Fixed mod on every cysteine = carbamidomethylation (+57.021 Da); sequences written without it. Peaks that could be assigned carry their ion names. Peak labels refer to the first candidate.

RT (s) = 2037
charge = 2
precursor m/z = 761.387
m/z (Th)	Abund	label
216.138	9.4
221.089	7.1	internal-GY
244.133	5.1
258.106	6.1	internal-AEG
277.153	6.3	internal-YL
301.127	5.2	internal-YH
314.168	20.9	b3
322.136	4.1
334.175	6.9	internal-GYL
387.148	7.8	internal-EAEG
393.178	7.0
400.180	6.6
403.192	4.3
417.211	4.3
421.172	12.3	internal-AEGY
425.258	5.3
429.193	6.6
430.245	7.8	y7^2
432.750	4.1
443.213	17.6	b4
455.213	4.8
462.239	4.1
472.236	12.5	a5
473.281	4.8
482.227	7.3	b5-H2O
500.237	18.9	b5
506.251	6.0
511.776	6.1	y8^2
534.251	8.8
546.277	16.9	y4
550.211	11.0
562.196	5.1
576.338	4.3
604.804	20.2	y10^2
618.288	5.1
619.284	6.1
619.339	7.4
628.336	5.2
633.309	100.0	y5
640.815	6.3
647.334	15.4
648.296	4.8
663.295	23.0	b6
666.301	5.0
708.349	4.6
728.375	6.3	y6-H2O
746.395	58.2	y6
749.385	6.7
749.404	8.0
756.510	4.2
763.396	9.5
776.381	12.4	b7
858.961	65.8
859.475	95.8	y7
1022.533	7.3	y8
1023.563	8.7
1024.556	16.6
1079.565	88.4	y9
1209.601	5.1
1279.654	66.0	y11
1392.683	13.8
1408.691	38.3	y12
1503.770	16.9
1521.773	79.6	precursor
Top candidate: LEAEGYLLSYHAR
Estimated probability: 99%
Next best: none
PTMs: none
Chemical formula: C69H104N18O21
Monoisotopic mass: 1520.7623 Da
Intensity explained: 70%
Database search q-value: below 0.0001
Source protein: Lrp-family transcriptional regulator (CCNA_00616, A0A0H3C676)
Residues: 42-54

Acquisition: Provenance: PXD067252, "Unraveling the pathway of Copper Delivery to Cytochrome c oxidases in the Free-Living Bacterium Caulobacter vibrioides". The biological source of the sample is Caulobacter vibrioides NA1000. Recorded for this sample: strain: NA1000; material: whole cells. Enzyme used for proteolysis: trypsin. The mass spectrometer used for acquisition was timsTOF Pro.